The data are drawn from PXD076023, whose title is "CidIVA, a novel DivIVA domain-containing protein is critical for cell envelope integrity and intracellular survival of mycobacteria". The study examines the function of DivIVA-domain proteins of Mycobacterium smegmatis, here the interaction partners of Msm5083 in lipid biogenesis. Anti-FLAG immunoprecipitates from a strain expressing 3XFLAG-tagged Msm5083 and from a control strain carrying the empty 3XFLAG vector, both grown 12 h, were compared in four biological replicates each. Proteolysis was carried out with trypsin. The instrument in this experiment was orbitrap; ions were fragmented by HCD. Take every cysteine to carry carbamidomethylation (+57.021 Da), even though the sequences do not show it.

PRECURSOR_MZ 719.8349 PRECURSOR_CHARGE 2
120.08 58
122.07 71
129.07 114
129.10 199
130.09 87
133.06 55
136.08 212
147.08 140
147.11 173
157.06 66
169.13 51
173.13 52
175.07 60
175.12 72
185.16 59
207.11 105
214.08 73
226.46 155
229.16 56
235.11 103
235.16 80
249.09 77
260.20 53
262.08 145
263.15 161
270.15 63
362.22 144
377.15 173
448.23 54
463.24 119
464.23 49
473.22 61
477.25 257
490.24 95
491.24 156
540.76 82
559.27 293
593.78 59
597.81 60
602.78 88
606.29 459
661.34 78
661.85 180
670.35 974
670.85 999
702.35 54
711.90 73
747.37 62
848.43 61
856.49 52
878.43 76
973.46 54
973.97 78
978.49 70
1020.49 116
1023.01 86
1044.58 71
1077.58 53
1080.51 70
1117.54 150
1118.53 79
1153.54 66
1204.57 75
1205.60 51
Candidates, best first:
#1 AYSPGDTDLAWSR | near certain
PTMs: none | Elemental formula: C63H91N17O22 | Monoisotopic mass: 1437.6525 Da | Explained intensity: 18% | Bond coverage: 7 of 12 | Order not shown by the fragments: A1-Y2, G5-D6, D8-A10, W11-S12
Peak annotations:
m/z 175.12: y1 +R
m/z 448.23: y3 +WS
m/z 747.37: y6 +DLA
m/z 848.43: y7 +T
m/z 1020.49: y9 +GD
m/z 1117.54: y10 +P
m/z 559.27: y10^2
m/z 1204.57: y11 +S
m/z 602.78: y11^2
m/z 235.11: b2 +AY
m/z 473.22: y8-H2O^2
m/z 593.78: y11-H2O^2
m/z 207.11: a2
m/z 136.08: Y immonium